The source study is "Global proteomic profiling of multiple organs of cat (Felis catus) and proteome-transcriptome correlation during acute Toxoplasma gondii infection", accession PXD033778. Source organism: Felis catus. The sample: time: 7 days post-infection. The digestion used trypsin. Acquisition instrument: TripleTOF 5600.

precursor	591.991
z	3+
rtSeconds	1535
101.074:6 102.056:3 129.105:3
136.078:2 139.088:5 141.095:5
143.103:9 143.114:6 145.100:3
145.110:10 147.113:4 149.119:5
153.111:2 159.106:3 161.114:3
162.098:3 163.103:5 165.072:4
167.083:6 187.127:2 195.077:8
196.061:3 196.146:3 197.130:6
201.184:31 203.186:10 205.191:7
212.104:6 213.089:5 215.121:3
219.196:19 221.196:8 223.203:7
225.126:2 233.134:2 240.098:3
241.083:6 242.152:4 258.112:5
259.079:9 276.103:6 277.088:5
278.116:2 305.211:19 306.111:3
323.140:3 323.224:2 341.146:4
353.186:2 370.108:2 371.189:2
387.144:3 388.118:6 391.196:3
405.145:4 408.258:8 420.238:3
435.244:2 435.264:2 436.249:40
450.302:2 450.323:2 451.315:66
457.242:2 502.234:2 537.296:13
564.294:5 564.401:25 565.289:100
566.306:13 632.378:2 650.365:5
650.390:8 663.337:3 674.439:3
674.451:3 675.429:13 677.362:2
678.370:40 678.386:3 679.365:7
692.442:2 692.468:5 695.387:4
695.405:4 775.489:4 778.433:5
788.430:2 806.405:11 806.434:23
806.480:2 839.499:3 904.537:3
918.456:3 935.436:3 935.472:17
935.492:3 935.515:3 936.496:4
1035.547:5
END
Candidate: [iTRAQ8plex]-MELQEM[Oxidation]QLK[iTRAQ8plex]
How sure: tentative
Close rivals: [iTRAQ8plex]-MEIQEM[Oxidation]QLK[iTRAQ8plex] - tentative
These differ only by I and L, which have the same mass.
Observed mass: 1772.951 Da
Peaks accounted for (first sequence):
* 305.211 = cleaved tag
* 371.189 = ELQ internal
* 408.258 = a1
* 436.249 = b1
* 451.315 = y1
* 537.296 = a2
* 564.401 = y2
* 565.289 = b2
* 650.390 = a3
* 674.451 = y3-H2O
* 675.429 = y3-NH3
* 678.386 = b3
* 692.468 = y3
* 775.489 = y4-CH4SO
* 788.430 = b4-H2O
* 806.434 = b4
* 839.499 = y4
* 904.537 = y5-CH4SO
* 918.456 = b5-NH3
* 935.472 = b5